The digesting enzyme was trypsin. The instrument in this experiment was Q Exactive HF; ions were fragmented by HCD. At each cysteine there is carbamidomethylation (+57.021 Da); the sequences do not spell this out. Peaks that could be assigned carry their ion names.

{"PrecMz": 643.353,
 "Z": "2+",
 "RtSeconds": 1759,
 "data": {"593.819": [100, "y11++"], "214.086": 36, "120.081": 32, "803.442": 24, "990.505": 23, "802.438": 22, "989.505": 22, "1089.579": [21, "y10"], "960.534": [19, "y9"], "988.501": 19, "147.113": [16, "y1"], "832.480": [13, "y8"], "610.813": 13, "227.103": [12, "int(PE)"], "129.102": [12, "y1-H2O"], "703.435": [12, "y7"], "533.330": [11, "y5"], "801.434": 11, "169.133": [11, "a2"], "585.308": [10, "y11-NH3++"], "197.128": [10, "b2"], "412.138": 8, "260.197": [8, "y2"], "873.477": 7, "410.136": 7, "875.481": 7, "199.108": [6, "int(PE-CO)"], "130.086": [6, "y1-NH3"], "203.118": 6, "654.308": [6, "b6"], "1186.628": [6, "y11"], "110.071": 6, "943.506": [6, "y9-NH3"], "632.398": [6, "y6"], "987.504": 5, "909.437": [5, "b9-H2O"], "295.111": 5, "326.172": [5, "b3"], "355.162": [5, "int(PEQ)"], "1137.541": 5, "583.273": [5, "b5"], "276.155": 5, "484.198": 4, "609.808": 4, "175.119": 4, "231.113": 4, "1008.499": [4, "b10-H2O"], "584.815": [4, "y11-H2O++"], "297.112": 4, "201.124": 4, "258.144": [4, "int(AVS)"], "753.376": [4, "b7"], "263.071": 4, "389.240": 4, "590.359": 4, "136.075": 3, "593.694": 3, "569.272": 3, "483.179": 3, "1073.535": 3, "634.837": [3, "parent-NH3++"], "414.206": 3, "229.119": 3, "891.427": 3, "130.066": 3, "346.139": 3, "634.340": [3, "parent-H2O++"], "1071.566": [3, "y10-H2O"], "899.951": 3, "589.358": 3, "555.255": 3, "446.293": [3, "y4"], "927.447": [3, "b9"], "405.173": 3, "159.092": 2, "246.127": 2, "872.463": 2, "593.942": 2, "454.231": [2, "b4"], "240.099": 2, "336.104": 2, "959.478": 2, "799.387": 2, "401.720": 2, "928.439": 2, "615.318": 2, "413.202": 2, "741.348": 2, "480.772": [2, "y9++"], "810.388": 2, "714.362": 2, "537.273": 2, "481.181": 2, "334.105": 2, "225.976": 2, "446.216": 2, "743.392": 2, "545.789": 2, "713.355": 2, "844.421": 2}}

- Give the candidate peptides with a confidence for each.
  VPEQEAVSSVLK (0.99)

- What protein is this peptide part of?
  Polypeptide N-acetylgalactosaminyltransferase (GALNT16, A0A8D3CT03), residues 427 to 438 (other genes whose proteins hold it: 2).

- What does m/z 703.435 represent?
  That's y7 at m/z 703.435, in other words the last 7 residues (AVSSVLK), charge 1+.